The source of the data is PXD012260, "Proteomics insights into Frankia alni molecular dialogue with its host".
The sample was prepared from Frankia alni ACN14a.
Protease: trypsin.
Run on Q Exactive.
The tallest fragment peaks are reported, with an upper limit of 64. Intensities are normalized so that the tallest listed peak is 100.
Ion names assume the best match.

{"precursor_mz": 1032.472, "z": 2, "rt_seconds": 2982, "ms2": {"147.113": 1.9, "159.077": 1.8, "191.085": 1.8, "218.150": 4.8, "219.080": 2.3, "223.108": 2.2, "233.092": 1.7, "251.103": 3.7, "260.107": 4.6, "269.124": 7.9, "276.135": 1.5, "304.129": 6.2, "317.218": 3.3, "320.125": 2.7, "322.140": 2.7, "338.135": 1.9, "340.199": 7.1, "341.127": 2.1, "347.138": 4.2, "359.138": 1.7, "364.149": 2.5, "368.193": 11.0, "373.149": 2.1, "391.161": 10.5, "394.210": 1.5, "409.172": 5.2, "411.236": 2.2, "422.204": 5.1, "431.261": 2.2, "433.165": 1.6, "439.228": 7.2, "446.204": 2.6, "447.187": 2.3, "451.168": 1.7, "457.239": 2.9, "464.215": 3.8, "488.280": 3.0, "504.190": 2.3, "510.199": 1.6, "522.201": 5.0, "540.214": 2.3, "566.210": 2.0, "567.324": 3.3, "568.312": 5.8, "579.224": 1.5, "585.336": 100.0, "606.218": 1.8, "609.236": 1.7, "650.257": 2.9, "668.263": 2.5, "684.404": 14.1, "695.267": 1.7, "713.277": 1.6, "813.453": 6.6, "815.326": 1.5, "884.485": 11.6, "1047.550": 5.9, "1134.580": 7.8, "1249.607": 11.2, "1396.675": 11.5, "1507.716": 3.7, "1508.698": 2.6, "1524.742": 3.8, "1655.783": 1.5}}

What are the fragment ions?
147.113 y1, 159.077 b2, 191.085 int(SM-CO), 218.150 y2, 219.080 int(SM), 223.108 int(SY-CO), 233.092 int(SY-H2O), 251.103 int(SY), 260.107 int(MQ), 269.124 int(PGN), 276.135 int(QF), 304.129 b3-H2O, 317.218 y3, 320.125 int(SYS-H2O), 322.140 b3, 338.135 int(SYS), 347.138 int(SMQ), 364.149 int(YAE), 368.193 int(VPGN), 391.161 b4-H2O, 409.172 b4, 431.261 y4, 439.228 int(PGNVA), 488.280 y5, 510.199 int(YSMQ), 522.201 b5-H2O, 540.214 b5, 568.312 y6-NH3, 585.336 y6, 650.257 b6-H2O, 684.404 y7, 813.453 y8, 884.485 y9, 1047.550 y10, 1134.580 y11, 1249.607 y12, 1396.675 y13, 1507.716 y14-NH3, 1524.742 y14, 1655.783 y15

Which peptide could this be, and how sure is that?
1) ASYSMQFDSYAEVPGNVAK (high, 99%)

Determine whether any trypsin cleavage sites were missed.
There are none.

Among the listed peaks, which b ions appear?
b2, b3, b4 and b5.

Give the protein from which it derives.
Elongation factor G (fusA, Q0RRS4), residues 671 to 689.